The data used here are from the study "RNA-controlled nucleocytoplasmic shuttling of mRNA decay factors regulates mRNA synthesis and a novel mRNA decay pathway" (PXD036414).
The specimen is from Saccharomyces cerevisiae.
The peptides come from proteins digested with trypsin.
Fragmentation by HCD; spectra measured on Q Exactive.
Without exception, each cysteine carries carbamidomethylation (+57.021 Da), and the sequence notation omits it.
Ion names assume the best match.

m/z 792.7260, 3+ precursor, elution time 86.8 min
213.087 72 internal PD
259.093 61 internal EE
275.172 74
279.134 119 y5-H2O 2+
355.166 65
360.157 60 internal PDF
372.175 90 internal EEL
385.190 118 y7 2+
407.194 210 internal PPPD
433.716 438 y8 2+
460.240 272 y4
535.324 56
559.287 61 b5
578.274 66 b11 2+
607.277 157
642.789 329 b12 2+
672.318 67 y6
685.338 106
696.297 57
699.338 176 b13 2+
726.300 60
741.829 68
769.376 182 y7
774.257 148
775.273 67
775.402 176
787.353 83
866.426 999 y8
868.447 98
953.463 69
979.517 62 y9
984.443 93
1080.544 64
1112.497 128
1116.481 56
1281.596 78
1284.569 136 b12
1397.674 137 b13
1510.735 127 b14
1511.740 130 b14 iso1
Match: APDFKPPSADEELIPPPDPESK
Confidence: 90%
Chemical formula: C107H162N24O37
Calculated mass: 2375.1533 Da
Protein match: Nicotinamide/nicotinic acid mononucleotide adenylyltransferase 1 (NMA1, Q06178)
Species: Saccharomyces cerevisiae
Observed mass: 2375.156 Da
Order taken from the database: A1-K5, P6-E11, P17-D18, P19-K22